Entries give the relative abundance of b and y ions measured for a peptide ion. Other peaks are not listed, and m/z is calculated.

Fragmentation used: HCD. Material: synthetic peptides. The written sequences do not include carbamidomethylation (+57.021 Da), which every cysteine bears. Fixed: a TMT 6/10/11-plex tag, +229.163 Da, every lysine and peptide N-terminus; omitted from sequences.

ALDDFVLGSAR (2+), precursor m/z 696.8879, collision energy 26
175.119 (33%)(y1) 246.156 (4%)(y2) 301.207 (27%)(b1)
390.210 (8%)(y4) 414.291 (17%)(b2) 503.294 (5%)(y5)
529.318 (78%)(b3) 602.362 (4%)(y6) 644.345 (100%)(b4)
749.430 (97%)(y7) 791.414 (17%)(b5) 864.457 (70%)(y8)
890.482 (36%)(b6) 979.484 (15%)(y9) 1003.566 (22%)(b7)
1060.588 (8%)(b8) 1092.568 (28%)(y10) 1147.620 (11%)(b9)
1218.657 (12%)(b10)

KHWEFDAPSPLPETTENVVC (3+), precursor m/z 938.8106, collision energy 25
179.048 (16%)(y1) 278.117 (33%)(y2) 377.185 (3%)(y3)
491.228 (2%)(y4) 520.308 (1%)(b4²⁺) 593.842 (2%)(b5²⁺)
620.271 (1%)(y5) 651.356 (12%)(b6²⁺) 686.874 (12%)(b7²⁺)
721.319 (1%)(y6) 735.401 (2%)(b8²⁺) 778.917 (24%)(b9²⁺)
822.366 (1%)(y7) 827.443 (2%)(b10²⁺) 883.985 (100%)(b11²⁺)
997.033 (12%)(b13²⁺) 1047.557 (5%)(b14²⁺) 1048.462 (7%)(y9)
1098.080 (3%)(b15²⁺) 1162.602 (6%)(b16²⁺) 1219.623 (9%)(b17²⁺)
1258.598 (1%)(y11) 1269.157 (14%)(b18²⁺) 1301.704 (2%)(b6)
1318.692 (3%)(b19²⁺) 1372.741 (1%)(b7)

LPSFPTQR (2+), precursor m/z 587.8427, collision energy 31
175.119 (13%)(y1) 303.178 (1%)(y2) 343.254 (50%)(b1)
501.278 (5%)(y4) 527.339 (5%)(b3) 648.346 (2%)(y5)
674.407 (22%)(b4) 735.378 (4%)(y6) 832.431 (100%)(y7)
872.508 (5%)(b6) 1000.567 (5%)(b7)

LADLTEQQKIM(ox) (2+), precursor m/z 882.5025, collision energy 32
343.254 (24%)(b1) 414.291 (14%)(b2) 529.318 (74%)(b3)
642.402 (15%)(b4) 743.450 (100%)(b5) 764.454 (5%)(y4)
799.980 (78%)(b10²⁺) 872.493 (20%)(b6) 892.512 (7%)(y5)
1000.551 (15%)(b7) 1021.555 (7%)(y6) 1122.603 (5%)(y7)
1128.610 (15%)(b8) 1235.687 (20%)(y8) 1350.714 (7%)(y9)
1421.751 (9%)(y10)

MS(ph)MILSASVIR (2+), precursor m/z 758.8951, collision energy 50
175.119 (100%)(y1) 288.203 (13%)(y2) 361.211 (34%)(b1)
387.271 (7%)(y3) 474.303 (7%)(y4) 528.209 (3%)(b2)
545.341 (7%)(y5) 632.373 (10%)(y6) 745.457 (6%)(y7)
772.334 (9%)(b4) 858.541 (5%)(y8) 885.418 (3%)(b5)
989.581 (4%)(y9)

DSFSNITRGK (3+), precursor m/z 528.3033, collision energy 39
295.203 (3%)(y3²⁺) 345.197 (59%)(b1) 345.727 (5%)(y4²⁺)
376.276 (38%)(y1) 402.269 (6%)(y5²⁺) 432.229 (60%)(b2)
433.297 (100%)(y2) 459.290 (4%)(y6²⁺) 502.806 (9%)(y7²⁺)
575.806 (6%)(b8²⁺) 579.298 (56%)(b3) 619.856 (55%)(y9²⁺)
666.330 (65%)(b4) 690.446 (6%)(y4) 780.373 (97%)(b5)
893.457 (12%)(b6) 994.504 (6%)(b7) 1004.605 (9%)(y7)

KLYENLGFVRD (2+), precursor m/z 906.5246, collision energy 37
134.045 (1%)(y1) 290.146 (16%)(y2) 389.214 (6%)(y3)
536.283 (6%)(y4) 553.834 (61%)(b5²⁺) 587.428 (68%)(b1)
593.304 (16%)(y5) 610.376 (29%)(b6²⁺) 638.887 (100%)(b7²⁺)
700.512 (18%)(b2) 706.388 (12%)(y6) 712.421 (41%)(b8²⁺)
761.955 (10%)(b9²⁺) 820.431 (39%)(y7) 840.006 (19%)(b10²⁺)
863.576 (12%)(b3) 949.474 (10%)(y8) 992.618 (18%)(b4)
1106.661 (20%)(b5) 1112.537 (13%)(y9) 1219.745 (5%)(b6)
1225.621 (20%)(y10) 1276.767 (11%)(b7) 1423.835 (6%)(b8)
1522.903 (5%)(b9)

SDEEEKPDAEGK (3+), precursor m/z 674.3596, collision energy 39
317.202 (8%)(b1) 376.276 (10%)(y1) 423.232 (2%)(y6²⁺)
432.229 (32%)(b2) 433.297 (35%)(y2) 561.272 (10%)(b3)
562.340 (12%)(y3) 588.811 (37%)(b6²⁺) 601.861 (21%)(y7²⁺)
633.377 (82%)(y4) 637.337 (3%)(b7²⁺) 666.382 (13%)(y8²⁺)
690.314 (20%)(b4) 694.851 (100%)(b8²⁺) 730.369 (7%)(b9²⁺)
730.904 (11%)(y9²⁺) 748.404 (8%)(y5) 794.891 (12%)(b10²⁺)
795.425 (22%)(y10²⁺) 819.357 (22%)(b5) 823.401 (3%)(b11²⁺)
845.457 (51%)(y6) 852.938 (6%)(y11²⁺) 1388.695 (2%)(b8)

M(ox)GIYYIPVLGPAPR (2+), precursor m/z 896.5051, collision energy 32
175.119 (10%)(y1) 272.172 (13%)(y2) 377.206 (23%)(b1)
434.227 (11%)(b2) 440.262 (9%)(y4) 497.283 (21%)(y5)
547.311 (28%)(b3) 610.367 (12%)(y6) 623.353 (3%)(y11²⁺)
708.406 (6%)(y13²⁺) 710.374 (16%)(b4) 806.488 (100%)(y8)
873.438 (28%)(b5) 919.572 (31%)(y9) 986.522 (41%)(b6)
1082.636 (40%)(y10) 1182.643 (7%)(b8) 1245.699 (70%)(y11)
1295.727 (6%)(b9) 1352.749 (4%)(b10) 1358.783 (9%)(y12)
1415.805 (53%)(y13) 1449.801 (4%)(b11)

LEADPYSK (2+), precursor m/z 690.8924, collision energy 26
472.297 (10%)(b2) 658.361 (100%)(b4) 723.424 (100%)(y4)
1038.531 (10%)(y7)

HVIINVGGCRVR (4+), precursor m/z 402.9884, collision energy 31
175.119 (18%)(y1) 184.118 (7%)(b1²⁺) 233.652 (8%)(b2²⁺)
274.187 (3%)(y2) 290.194 (5%)(b3²⁺) 324.174 (2%)(y5²⁺)
346.736 (2%)(b4²⁺) 352.685 (19%)(y6²⁺) 367.229 (84%)(b1)
402.219 (21%)(y7²⁺) 403.758 (3%)(b5²⁺) 459.240 (87%)(y8²⁺)
466.298 (82%)(b2) 515.782 (100%)(y9²⁺) 572.324 (21%)(y10²⁺)
579.382 (29%)(b3) 621.859 (1%)(y11²⁺) 692.466 (2%)(b4)
704.362 (5%)(y6) 803.430 (1%)(y7) 806.509 (1%)(b5)
917.473 (1%)(y8)

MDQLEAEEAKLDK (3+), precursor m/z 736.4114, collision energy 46
361.211 (22%)(b1) 376.276 (61%)(y1) 476.238 (100%)(b2)
481.326 (1%)(y4²⁺) 491.303 (15%)(y2) 516.845 (4%)(y5²⁺)
581.366 (1%)(y6²⁺) 604.296 (54%)(b3) 604.387 (14%)(y3)
717.380 (22%)(b4) 802.424 (3%)(b10²⁺) 846.423 (30%)(b5)
916.479 (2%)(b12²⁺) 917.460 (12%)(b6) 961.645 (1%)(y4)
1032.682 (2%)(y5) 1046.503 (10%)(b7) 1175.545 (9%)(b8)
1246.582 (3%)(b9)

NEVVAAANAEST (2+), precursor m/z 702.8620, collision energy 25
120.066 (9%)(y1) 207.098 (27%)(y2) 336.140 (14%)(y3)
407.177 (5%)(y4) 473.256 (9%)(b2) 521.220 (5%)(y5)
572.324 (32%)(b3) 592.257 (5%)(y6) 671.393 (86%)(b4)
742.430 (93%)(b5) 813.467 (100%)(b6) 884.504 (84%)(b7)
998.547 (48%)(b8) 1069.584 (41%)(b9) 1198.627 (39%)(b10)

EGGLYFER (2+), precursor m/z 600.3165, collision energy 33
175.119 (100%)(y1) 304.162 (5%)(y2) 359.213 (23%)(b1)
416.234 (3%)(b2) 451.230 (4%)(y3) 473.256 (11%)(b3)
586.340 (51%)(b4) 614.293 (4%)(y4) 727.377 (1%)(y5)
749.403 (52%)(b5) 784.399 (3%)(y6) 841.420 (21%)(y7)
896.472 (19%)(b6) 1025.514 (21%)(b7)